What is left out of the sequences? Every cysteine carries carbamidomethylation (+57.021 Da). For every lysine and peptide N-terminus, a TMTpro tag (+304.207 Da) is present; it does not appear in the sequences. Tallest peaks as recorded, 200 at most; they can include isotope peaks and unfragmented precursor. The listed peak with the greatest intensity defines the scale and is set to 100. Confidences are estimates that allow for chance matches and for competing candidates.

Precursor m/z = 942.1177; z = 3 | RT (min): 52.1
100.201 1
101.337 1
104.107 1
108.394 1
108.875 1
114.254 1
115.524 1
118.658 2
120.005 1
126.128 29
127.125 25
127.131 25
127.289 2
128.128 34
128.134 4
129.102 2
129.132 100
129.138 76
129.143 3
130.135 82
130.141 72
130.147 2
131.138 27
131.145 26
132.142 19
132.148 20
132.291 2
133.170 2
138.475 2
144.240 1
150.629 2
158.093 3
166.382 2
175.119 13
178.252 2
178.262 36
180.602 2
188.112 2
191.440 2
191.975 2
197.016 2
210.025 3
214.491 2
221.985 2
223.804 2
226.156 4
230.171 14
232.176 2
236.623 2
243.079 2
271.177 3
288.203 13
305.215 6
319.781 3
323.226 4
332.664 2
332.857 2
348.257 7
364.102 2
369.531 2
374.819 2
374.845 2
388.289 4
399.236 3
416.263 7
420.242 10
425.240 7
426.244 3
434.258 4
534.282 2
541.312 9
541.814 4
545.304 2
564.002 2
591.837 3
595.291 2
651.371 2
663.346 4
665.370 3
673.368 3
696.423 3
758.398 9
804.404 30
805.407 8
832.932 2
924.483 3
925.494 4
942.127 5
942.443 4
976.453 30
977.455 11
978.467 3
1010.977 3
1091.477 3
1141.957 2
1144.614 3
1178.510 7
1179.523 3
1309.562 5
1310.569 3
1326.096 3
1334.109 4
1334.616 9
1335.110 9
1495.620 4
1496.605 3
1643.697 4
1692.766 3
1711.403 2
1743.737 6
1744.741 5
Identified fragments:
ion	m/z
y1 +R	175.119
y2 +L	288.203
y3 +Q	416.263
y4 +E	545.304
y5 +Q	673.368
y6 +M	804.404
y8 +GD	976.453
y9 +D	1091.477
y10 +S	1178.510
y11 +M	1309.562
y13 +GE	1495.620
y15 +TF	1743.737
b1 +D	420.242
b2 +N	534.282
b4^2+ +KD	541.312
b5^2+ +T	591.837
b6^2+ +F	665.370
b8^2+ +GE	758.398
b13^2+	1010.977
y1-NH3	158.093
y2-NH3	271.177
y3-NH3	399.236
intact tag	305.215
reporter ion	126.128
reporter ion	127.125
reporter ion	127.131
reporter ion	128.128
reporter ion	128.134
reporter ion	129.132
reporter ion	129.138
reporter ion	129.143
reporter ion	130.135
reporter ion	130.141
reporter ion	130.147
reporter ion	131.138
reporter ion	131.145
reporter ion	132.142
reporter ion	132.148
b4^2+ isotope	541.814
y6 isotope	805.407
y8 isotope	977.455
y10 isotope	1179.523
y11 isotope	1310.569
y15 isotope	1744.741
Potential peptides:
- DNKDTFGEMSDGDMQEQLR - near certain
Elemental formula: C104[13C]14H188N28[15N]4O43S2 | Precursor mass error: +0.4 ppm | Intensity explained: 77% | Bonds covered: 15 of 18 | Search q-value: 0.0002 | Stretches of unproven order: K3-D4, G7-E8, G12-D13

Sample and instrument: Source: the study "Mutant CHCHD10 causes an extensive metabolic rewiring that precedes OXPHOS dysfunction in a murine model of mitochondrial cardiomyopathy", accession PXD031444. Biological source: Mus musculus. Recorded for this sample: material: heart. The sample was digested using trypsin. The peptide ions were fragmented by HCD; the mass spectrometer was Orbitrap Fusion Lumos.